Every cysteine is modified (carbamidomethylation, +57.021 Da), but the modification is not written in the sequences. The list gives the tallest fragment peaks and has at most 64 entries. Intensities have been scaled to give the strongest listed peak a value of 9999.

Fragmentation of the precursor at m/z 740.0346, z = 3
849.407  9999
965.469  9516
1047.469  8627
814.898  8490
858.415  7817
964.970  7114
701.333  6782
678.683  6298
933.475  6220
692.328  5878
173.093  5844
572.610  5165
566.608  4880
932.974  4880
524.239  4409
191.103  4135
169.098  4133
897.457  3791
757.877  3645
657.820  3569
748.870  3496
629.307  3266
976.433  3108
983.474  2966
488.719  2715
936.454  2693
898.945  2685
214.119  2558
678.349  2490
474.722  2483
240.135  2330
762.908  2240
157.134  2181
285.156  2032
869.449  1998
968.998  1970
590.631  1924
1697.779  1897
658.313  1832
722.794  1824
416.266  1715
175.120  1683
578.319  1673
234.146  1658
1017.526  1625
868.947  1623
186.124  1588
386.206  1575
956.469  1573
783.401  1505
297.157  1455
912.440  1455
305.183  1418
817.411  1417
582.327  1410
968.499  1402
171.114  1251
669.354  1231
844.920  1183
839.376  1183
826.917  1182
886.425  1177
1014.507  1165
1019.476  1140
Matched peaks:
  191.103 y(2) +AT
  839.376 b(7)
  976.433 b(8) +H
  488.719 b(8)^2
  1047.469 b(9) +A
  524.239 b(9)^2
  629.307 b(11)^2 +PL
  657.820 b(12)^2 +G
  701.333 b(13)^2 +S
  757.877 b(14)^2 +L
  814.898 b(15)^2 +N
  858.415 b(16)^2 +S
  936.454 b(18)^2 +VG
  964.970 b(19)^2 +G
  1014.507 b(20)^2 +V
  173.093 y(2)-H2O
  386.206 y(5)-H2O
  912.440 b(8)-CH4SO
  983.474 b(9)-CH4SO
  692.328 b(13)-H2O^2
  748.870 b(14)-H2O^2
  849.407 b(16)-H2O^2
  898.945 b(17)-H2O^2
  1019.476 a(9)
  169.098 internal AP
  171.114 internal LG
  214.119 internal VGG
  285.156 internal GGVA
  582.327 internal PLGSLN
  965.469 b(19)^2 isotope
Sequence: RAAEYM(ox)THAPLGSLNSVGGVAT [secure]
Modifications: oxidation on M6
Formula: C94H152N28O32S
Monoisotopic mass: 2217.0848 Da
Share of listed intensity explained: 61%
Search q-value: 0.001
Taxon: Chlamydomonas reinhardtii
Peptide ends: one end was not made by the enzyme
Order not shown by the fragments: R1-T7, P10-L11, V17-G18, A21-T22

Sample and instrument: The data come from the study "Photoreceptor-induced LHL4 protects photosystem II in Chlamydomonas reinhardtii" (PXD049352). The biological source of the sample is Chlamydomonas reinhardtii. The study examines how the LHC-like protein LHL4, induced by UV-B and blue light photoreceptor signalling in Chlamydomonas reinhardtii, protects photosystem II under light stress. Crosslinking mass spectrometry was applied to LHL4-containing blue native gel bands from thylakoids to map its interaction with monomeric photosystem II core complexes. Cleaved with trypsin. For these measurements the instrument was Orbitrap Exploris 480.